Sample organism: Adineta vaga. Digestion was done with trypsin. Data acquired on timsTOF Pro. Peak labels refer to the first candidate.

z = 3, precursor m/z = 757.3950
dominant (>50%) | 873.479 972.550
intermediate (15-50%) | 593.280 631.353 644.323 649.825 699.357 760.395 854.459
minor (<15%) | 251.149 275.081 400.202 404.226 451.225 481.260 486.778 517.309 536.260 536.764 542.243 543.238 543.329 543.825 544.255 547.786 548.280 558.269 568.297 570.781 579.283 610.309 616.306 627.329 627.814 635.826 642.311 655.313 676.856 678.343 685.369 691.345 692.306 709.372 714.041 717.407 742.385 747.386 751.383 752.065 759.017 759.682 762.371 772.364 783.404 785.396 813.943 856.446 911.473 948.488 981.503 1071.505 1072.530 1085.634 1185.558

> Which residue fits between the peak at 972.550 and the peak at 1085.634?
A difference of 113.084 is observed; it matches leucine or isoleucine (L/I), residue mass 113.084.

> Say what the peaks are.
y3 +QTR 404.226, y4 +L 517.309, y5 +N 631.353, y6 +E 760.395, y7 +I 873.479, y8 +V 972.550, y8^2+ 486.778, y9 +L 1085.634, y14^2+ 813.943, b2 +IH 251.149, b4 +MV 481.260, b5 +Y 644.323, b7 +PL 854.459, b8 +G 911.473, b9 +C(+57.02) 1071.505, b9^2+ 536.260, b10 +N 1185.558, b10^2+ 593.280, b11^2+ +L 649.825, b12^2+ +V 699.357, y6-H2O 742.385, y7-NH3 856.446, b13-NH3^2+ 747.386, int C(+57.02)N 275.081, int PLGC(+57.02)N 542.243, b9^2+ 13C 536.764

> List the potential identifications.
IHMVYPLGC(+57.02)NLVIENLQTR (99%)

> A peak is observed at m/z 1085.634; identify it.
It is y9 at m/z 1085.634: the last 9 residues (LVIENLQTR), charge 1+.

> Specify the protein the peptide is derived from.
Cilia- and flagella-associated protein 52 (EDS130_LOCUS23195, A0A814THD1, Adineta ricciae), residues 40 to 58.